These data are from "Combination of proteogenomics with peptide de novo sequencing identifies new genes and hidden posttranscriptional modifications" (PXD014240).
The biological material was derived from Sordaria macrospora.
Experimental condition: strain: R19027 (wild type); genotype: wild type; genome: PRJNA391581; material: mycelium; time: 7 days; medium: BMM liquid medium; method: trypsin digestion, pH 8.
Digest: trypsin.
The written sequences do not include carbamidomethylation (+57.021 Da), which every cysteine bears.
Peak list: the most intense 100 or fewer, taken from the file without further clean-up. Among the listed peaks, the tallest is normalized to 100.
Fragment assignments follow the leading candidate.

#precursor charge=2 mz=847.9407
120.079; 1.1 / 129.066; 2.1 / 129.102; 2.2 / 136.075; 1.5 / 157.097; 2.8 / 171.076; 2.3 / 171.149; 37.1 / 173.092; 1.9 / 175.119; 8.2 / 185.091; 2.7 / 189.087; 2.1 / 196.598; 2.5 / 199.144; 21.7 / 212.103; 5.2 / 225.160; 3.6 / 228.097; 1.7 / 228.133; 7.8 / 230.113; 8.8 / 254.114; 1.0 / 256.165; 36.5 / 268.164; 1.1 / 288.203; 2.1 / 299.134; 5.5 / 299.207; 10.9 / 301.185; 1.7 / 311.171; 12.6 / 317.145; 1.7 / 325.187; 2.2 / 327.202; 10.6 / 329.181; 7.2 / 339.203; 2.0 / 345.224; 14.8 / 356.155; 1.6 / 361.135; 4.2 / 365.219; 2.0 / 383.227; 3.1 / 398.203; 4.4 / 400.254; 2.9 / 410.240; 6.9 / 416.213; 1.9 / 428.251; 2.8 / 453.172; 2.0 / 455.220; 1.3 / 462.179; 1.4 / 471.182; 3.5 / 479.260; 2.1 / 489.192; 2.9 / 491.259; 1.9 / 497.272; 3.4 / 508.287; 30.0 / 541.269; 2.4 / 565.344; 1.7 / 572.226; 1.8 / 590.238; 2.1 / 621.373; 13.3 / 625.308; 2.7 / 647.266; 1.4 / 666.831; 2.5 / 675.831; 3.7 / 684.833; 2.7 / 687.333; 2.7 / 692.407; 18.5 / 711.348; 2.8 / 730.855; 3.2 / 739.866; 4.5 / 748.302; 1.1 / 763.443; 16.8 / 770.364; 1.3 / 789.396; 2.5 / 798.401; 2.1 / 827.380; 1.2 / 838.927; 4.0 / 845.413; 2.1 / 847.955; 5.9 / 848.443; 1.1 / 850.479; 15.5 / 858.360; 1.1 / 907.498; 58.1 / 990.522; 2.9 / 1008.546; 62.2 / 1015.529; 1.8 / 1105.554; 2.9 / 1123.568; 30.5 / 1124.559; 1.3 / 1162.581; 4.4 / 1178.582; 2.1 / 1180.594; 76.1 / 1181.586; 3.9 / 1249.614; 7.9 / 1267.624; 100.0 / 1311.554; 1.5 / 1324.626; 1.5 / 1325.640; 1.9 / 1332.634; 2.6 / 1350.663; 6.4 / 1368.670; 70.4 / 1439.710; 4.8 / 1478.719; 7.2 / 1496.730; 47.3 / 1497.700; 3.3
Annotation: y13 1267.62, y12 1180.59, y14 1368.67, y10 1008.55, y9 907.50, y16 1496.73, a2 171.15, b3 256.17, y11 1123.57, y4 508.29, b2 199.14, y6 692.41, y7 763.44, y8 850.48, y3 345.22, y5 621.37, a4 299.21, b4 327.20, int. GAT 230.11, y1 175.12, y13-H2O 1249.61, int. VGA 228.13, int. VGAT 329.18, y16-H2O 1478.72, b5-H2O 410.24, b15 1350.66, int. GAT-H2O 212.10, y15 1439.71, y16-H2O²⁺ 739.87, y12-H2O 1162.58, int. TSGD 361.14, p-H2O²⁺ 838.93, y14-H2O²⁺ 675.83, b6-H2O 497.27, y11-H2O 1105.55, a5 400.25, y15-H2O²⁺ 711.35, int. VG 157.10, b5 428.25, y14²⁺ 684.83, y13-H2O²⁺ 625.31, b8 687.33, b15-H2O 1332.63, y17-H2O²⁺ 789.40, int. TS-H2O 171.08, int. VG-CO 129.10, y2 288.20, y17²⁺ 798.40, int. TS 189.09, int. GA 129.07, int. AT 173.09, y4-NH3 491.26, int. GATS 317.15, Imm-Y 136.08, b9-H2O 770.36, b10-H2O 827.38
ID: VVGATSGDTGSAAIYGLR 0.99
Modified residues: none
Monoisotopic mass: 1693.8635 Da
Precursor mass error: +2.0 ppm
Explained intensity: 88%
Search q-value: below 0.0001
Residues whose order the peaks leave open: none